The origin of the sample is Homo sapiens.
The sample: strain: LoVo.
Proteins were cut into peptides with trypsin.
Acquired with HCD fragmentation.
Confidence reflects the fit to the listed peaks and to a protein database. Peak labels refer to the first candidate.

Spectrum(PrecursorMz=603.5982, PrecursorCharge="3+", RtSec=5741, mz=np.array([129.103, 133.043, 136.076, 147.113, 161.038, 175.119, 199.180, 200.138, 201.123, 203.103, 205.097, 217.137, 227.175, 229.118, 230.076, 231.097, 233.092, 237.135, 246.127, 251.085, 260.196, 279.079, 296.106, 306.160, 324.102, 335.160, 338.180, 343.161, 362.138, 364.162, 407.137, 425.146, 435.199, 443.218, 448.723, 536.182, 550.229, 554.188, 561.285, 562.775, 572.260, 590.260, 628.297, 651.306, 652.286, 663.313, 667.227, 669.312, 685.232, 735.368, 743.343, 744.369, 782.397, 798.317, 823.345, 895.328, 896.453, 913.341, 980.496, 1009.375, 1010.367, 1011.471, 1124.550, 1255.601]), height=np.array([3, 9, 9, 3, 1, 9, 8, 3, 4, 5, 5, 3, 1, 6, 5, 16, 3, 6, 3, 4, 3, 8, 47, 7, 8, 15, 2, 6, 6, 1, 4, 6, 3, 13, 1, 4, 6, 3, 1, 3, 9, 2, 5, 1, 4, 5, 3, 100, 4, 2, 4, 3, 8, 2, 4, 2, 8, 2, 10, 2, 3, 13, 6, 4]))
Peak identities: y1 = 175.12, y2 = 306.16, y3 = 443.22, y4 = 572.26, y5 = 669.31, y5²⁺ = 335.16, y6 = 782.40, y7²⁺ = 448.72, y8 = 1011.47, y9 = 1124.55, y9²⁺ = 562.78, y10 = 1255.60, y10²⁺ = 628.30, y12²⁺ = 743.34, b2 = 324.10, b3 = 425.15, b4 = 554.19, b5 = 685.23, b6 = 798.32, b7 = 913.34, y5-H2O = 651.31, y5-NH3 = 652.29, b3-H2O = 407.14, b4-H2O = 536.18, b5-H2O = 667.23, b7-H2O = 895.33, b8-H2O = 1009.38, b8-NH3 = 1010.37, a1 = 133.04, a2 = 296.11, int(LD-CO) = 201.12, int(TE-CO) = 203.10, int(LD) = 229.12, int(DN) = 230.08, int(TE) = 231.10, int(LDN) = 343.16, int(TEM) = 362.14, int(PEH) = 364.16, immonium Y = 136.08
Possible identities: {"C[Carbamidomethyl]YTEMLDNLPEHMR": 0.99}
Modified residues: carbamidomethylation on C1
Monoisotopic mass: 1807.7692 Da
Explained intensity: 78%
Backbone bonds with an ion: 12 of 13
Order not fixed by the main ion series: C1-Y2